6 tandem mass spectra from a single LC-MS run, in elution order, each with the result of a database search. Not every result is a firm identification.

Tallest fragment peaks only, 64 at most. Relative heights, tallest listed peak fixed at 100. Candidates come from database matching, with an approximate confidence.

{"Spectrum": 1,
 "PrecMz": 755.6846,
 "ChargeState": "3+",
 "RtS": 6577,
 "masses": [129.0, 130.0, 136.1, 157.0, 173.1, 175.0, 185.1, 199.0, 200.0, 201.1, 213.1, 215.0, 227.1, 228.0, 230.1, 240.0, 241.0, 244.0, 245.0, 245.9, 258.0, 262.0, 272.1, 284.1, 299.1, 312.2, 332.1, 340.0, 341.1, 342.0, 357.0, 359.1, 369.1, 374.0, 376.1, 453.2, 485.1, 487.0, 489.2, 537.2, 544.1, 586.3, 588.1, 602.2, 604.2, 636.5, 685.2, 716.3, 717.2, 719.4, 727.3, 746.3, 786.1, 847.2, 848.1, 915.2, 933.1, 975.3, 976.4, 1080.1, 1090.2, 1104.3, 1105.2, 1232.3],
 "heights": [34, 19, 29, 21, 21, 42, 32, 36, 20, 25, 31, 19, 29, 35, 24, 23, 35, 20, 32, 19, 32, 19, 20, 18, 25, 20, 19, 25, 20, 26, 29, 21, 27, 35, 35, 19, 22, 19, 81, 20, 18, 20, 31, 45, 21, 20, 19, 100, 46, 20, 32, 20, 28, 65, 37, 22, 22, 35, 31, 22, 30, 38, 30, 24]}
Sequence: LSEDEETEVQEQMNLLNSR with an M+1 precursor (almost certain)
Elemental formula: C91H150N26O39S | Matched intensity: 42% | Backbone bonds with an ion: 11 of 18 | Taxon: Homo sapiens | Residues the ladder does not order: L1-S2, E3-E8, V9-Q10
Fragment annotation:
mz,ion
175.0,y1
262.0,y2
376.1,y3
489.2,y4
602.2,y5
716.3,y6
847.2,y7
975.3,y8
1104.3,y9
201.1,b2
933.1,b8
157.0,y1-H2O
244.0,y2-H2O
685.2,b6-H2O
786.1,b7-H2O
915.2,b8-H2O
245.0,y4++ or y2-NH3
359.1,y3-NH3 or y6++
717.2,y6 M+1
848.1,y7 M+1
1105.2,y9 M+1

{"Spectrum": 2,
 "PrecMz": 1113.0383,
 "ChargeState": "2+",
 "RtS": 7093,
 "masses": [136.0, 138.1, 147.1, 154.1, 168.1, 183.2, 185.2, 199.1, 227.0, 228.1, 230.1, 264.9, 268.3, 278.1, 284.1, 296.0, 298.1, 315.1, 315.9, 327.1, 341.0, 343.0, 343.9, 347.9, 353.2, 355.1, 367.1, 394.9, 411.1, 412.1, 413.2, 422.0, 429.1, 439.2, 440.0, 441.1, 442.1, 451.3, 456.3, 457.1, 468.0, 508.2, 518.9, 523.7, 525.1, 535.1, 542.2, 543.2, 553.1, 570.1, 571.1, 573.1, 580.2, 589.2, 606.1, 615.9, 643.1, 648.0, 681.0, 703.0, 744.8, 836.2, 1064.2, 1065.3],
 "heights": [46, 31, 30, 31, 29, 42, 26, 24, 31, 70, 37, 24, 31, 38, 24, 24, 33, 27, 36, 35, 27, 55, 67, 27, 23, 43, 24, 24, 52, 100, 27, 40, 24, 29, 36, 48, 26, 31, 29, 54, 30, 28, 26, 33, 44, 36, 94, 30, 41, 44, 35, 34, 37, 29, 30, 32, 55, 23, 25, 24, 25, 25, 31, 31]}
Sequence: LNDGGLLLSYNGNSYTTYMK with an M+1 precursor (almost certain)
Elemental formula: C98H150N24O33S | Matched intensity: 31% | Backbone bonds with an ion: 9 of 19 | Taxon: Homo sapiens | Residues the ladder does not order: L1-N2, L7-Y15
Fragment annotation:
mz,ion
147.1,y1
278.1,y2
441.1,y3
542.2,y4
643.1,y5
228.1,b2
343.0,b3
457.1,b5
570.1,b6
439.2,b5-H2O
440.0,b5-NH3
553.1,b6-NH3
315.1,a3
429.1,a5
136.0,immonium Y
543.2,y4 M+1

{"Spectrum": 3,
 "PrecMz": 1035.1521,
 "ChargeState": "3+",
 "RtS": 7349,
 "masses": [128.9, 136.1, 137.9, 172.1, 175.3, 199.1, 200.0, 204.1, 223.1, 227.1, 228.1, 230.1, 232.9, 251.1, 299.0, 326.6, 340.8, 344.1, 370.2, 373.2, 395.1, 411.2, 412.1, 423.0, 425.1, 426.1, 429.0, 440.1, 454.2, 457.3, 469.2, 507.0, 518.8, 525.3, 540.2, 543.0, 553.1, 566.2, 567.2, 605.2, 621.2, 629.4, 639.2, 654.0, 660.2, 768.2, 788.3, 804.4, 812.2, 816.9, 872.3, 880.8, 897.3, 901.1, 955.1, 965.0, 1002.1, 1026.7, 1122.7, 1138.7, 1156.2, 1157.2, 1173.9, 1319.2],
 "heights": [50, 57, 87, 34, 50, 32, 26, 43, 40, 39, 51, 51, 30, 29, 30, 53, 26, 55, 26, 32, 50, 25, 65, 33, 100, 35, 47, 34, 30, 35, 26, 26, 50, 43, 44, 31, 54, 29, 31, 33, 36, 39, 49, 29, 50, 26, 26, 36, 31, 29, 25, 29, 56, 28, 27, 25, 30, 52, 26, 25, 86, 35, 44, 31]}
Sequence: LNDGGLLLSYNGNSYTTYMKEEVDSYR with an M+1 precursor (highly likely)
Elemental formula: C135H204N34O48S | Matched intensity: 25% | Backbone bonds with an ion: 9 of 26 | Taxon: Homo sapiens | Residues the ladder does not order: L1-N2, D3-G5, L6-G12, N13-Y18, M19-K20, S25-R27
Fragment annotation:
mz,ion
425.1,y3
540.2,y4
639.2,y5
768.2,y6
897.3,y7
1156.2,y9
629.4,y15+++
228.1,b2
457.3,b5
965.0,b18-H2O++
136.1,immonium Y
426.1,y3 M+1
1157.2,y9 M+1

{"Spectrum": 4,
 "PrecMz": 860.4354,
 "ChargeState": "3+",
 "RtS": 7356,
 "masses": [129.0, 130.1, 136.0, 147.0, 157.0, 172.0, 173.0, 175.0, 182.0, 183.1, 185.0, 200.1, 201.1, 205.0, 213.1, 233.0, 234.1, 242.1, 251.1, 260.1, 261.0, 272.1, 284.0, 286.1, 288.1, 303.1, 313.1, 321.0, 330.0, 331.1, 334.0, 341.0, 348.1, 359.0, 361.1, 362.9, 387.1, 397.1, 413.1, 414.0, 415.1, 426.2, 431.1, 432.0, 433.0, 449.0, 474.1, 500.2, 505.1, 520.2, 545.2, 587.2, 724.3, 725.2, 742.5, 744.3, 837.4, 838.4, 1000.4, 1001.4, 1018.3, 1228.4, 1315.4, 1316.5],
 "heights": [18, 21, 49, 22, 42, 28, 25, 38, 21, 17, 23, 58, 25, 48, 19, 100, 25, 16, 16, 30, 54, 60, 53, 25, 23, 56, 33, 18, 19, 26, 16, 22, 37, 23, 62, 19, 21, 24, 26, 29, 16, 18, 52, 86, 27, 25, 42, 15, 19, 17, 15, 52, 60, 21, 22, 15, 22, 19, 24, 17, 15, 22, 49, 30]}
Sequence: TMQALPYSTVGN[Deamidated]SNNYLHLSVLR (less likely); or TMQALPYSTVGNSNN[Deamidated]YLHLSVLR (less likely); or TMQALPYSTVGNSN[Deamidated]NYLHLSVLR (less likely)
Positional isomers that this scan does not fully resolve.
Fragment annotation, taking the likeliest candidate:
mz,ion
175.0,y1
288.1,y2
387.1,y3
474.1,y4
587.2,y5
724.3,y6
837.4,y7
1000.4,y8
1228.4,y10
744.3,y13++
1018.3,y18++
233.0,b2
361.1,b3
432.0,b4
545.2,b5
157.0,y1-H2O
414.0,b4-H2O
205.0,a2
136.0,immonium Y
433.0,b4 M+1
725.2,y6 M+1
1001.4,y8 M+1

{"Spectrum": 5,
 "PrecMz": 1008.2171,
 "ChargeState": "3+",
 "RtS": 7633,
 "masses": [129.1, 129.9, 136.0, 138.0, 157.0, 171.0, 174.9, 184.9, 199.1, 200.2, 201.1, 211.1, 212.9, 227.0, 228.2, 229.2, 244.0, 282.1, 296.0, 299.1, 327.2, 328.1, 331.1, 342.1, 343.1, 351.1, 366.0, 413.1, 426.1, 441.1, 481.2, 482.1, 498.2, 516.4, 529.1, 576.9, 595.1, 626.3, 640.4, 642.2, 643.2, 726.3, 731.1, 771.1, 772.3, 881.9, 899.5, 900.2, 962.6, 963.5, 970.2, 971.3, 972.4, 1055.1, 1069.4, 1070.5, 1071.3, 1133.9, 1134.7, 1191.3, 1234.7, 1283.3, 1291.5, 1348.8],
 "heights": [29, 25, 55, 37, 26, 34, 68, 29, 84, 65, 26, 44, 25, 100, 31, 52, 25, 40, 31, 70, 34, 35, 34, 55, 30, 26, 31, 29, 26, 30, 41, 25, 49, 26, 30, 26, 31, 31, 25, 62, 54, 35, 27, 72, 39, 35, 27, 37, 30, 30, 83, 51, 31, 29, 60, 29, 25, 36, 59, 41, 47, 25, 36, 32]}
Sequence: ILVDLSNPGGRPALAYESVVAQEGSPILR with an M+1 precursor (highly likely)
Elemental formula: C134H221N37O42 | Matched intensity: 38% | Backbone bonds with an ion: 11 of 28 | Taxon: Homo sapiens | Residues the ladder does not order: P8-V19, V20-Q22, G24-S25, P26-L28
Fragment annotation:
mz,ion
174.9,y1
498.2,y4
642.2,y6
771.1,y7
1069.4,y10
1133.9,y22++
1191.3,y23++
1234.7,y24++
1291.5,y25++
1348.8,y26++
899.5,y26+++
227.0,b2
441.1,b4
157.0,y1-H2O
199.1,a2
413.1,a4
970.2,y9 or y28+++
136.0,immonium Y
1070.5,y10 M+1

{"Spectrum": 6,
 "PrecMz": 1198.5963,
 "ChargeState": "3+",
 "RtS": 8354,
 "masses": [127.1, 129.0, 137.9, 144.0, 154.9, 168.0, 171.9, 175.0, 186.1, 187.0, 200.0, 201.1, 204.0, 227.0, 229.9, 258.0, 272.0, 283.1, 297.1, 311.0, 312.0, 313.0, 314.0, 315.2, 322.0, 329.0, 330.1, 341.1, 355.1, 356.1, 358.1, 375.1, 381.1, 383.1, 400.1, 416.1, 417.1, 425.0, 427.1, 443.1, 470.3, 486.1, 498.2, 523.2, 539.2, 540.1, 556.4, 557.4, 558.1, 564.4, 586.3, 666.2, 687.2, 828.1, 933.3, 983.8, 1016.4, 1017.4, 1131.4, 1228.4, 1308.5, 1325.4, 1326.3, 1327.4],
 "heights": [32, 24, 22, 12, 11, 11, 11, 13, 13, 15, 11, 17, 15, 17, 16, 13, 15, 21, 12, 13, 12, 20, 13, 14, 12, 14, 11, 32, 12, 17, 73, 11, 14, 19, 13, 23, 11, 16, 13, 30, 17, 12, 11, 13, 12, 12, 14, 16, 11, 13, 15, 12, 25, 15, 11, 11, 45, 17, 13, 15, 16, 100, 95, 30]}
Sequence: none found

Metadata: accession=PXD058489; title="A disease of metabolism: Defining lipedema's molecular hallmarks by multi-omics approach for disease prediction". The sample comes from Homo sapiens. Sample conditions: run type: fraction series; material: subcutaneous adipose tissue; fraction: gel slice 1. Cleavage enzyme: trypsin. Data acquired on Orbitrap Fusion Lumos. The fragment scans are low resolution (about ±0.5 m/z).